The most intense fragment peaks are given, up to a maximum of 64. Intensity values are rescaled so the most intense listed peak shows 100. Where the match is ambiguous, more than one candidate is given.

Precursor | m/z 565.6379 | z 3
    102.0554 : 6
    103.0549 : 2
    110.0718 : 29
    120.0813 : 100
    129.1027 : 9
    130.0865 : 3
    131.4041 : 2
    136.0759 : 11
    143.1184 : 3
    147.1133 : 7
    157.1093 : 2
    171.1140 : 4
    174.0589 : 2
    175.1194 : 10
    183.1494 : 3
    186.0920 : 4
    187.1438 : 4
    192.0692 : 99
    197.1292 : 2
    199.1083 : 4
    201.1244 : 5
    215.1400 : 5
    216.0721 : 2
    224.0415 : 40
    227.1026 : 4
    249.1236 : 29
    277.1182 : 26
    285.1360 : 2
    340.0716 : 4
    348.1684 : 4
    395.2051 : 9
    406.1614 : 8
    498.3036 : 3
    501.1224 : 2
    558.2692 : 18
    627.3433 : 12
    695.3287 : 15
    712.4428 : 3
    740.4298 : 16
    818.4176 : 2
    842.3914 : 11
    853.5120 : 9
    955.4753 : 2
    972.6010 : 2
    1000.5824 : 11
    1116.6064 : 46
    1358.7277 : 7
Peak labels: immonium F at 120.0813; immonium H at 110.0718; y4+ at 558.2692; b6+ at 740.4298; y5+ at 695.3287; b5+ at 627.3433; immonium Y at 136.0759; y6+ at 842.3914; b8+ at 1000.5824; y1+ at 175.1194; b7+ at 853.5120; y3+ at 395.2051; immonium E at 102.0554; y5++ at 348.1684; b4+ at 498.3036; internal FH at 285.1360; y7+ at 955.4753; y1-H2O+ at 157.1093
Candidates, best first:
1) RIVEELLFHYGYR [almost certain]
Molecular formula: C80H119N21O20
Share of listed intensity explained: 45%
Cleavages seen: 8 of 12
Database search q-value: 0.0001
Taxon: Bacillus subtilis
Observed mass: 1693.892 Da

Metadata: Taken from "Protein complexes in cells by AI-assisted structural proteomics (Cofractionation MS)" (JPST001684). The sample originates from Bacillus subtilis subsp. subtilis str. 168. Sample conditions: strain: 168. enzyme=trypsin. The peptides were measured on Q Exactive.